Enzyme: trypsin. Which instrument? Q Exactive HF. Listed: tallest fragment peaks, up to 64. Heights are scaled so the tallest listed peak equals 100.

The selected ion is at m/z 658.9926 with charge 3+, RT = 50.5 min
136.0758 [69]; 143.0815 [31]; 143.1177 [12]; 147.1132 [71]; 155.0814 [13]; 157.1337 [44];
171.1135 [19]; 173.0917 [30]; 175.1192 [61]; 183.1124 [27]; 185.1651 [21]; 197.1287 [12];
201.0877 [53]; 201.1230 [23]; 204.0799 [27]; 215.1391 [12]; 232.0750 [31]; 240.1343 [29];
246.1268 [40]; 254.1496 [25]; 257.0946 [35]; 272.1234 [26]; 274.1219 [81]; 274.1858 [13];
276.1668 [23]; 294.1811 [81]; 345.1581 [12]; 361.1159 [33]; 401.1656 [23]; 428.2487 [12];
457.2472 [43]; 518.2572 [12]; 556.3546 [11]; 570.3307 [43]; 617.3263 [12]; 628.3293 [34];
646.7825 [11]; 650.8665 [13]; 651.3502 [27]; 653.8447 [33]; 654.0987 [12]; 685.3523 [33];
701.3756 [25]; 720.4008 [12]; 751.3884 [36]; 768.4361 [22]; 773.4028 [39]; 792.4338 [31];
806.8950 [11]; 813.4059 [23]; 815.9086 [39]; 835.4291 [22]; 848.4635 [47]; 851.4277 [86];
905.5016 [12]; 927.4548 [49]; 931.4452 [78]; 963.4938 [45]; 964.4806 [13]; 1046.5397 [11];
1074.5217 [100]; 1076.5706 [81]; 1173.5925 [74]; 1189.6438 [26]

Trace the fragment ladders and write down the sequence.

Since the precursor at m/z 658.9926 has charge 3+, its neutral mass is 1973.956 Da.

With water plus a proton (19.018) as the starting point, the y ladder from the C-terminus reads:
y1 147.1132: +128.0954 = K
y2 294.1811: +147.0679 = F
y3 457.2472: +163.0661 = Y
y4 570.3307: +113.0835 = L/I
y5 685.3523: +115.0216 = D
y6 813.4059: +128.0536 = Q
y7 927.4548: +114.0489 = N
y8 1074.5217: +147.0669 = F
y9 1173.5925: +99.0708 = V
The last y ion falls 801.37 short of MH+, which corresponds to a stretch of undetermined residues

b ions in order from the N-terminus, measured from a proton (1.007):
b2 274.1219: +273.1146 = tentatively C(+57.02) + L/I, or S + W, order unknown
b3 345.1581: +71.0362 = A

Across the two ladders, b 345.1581 to the complement of y 1173.5925: 457.22 = a stretch of undetermined residues

Putting the steps together: <273.1146>A<457.22>VFNQDLYFK. This is not a full sequence. Any L could be I.

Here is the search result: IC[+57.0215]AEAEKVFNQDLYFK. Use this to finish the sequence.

- IC[+57.0215]: calculated 273.115, observed 273.1146
- EAEK: calculated 457.217, observed 457.22
Calculated mass 1973.956 Da; observed 1973.956 Da.

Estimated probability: 99%
What each peak is: 1074.5217 is y8 | 851.4277 is y14²⁺ | 274.1219 is b2 | 294.1811 is y2 | 931.4452 is y15²⁺ | 1173.5925 is y9 | 147.1132 is y1 | 136.0758 is Imm-Y | 201.0877 is internal AE | 927.4548 is y7 | 570.3307 is y4 | 457.2472 is y3 | 246.1268 is a2 | 815.9086 is y13²⁺ | 751.3884 is y12²⁺ | 361.1159 is internal C[+57.0215]AE | 685.3523 is y5 | 232.0750 is internal C[+57.0215]A | 173.0917 is internal AE-CO | 651.3502 is y10²⁺ | 204.0799 is internal C[+57.0215]A-CO | 272.1234 is internal AEA | 401.1656 is internal AEAE | 813.4059 is y6 | 345.1581 is b3 | 428.2487 is internal AEKV | 806.8950 is y13-H2O²⁺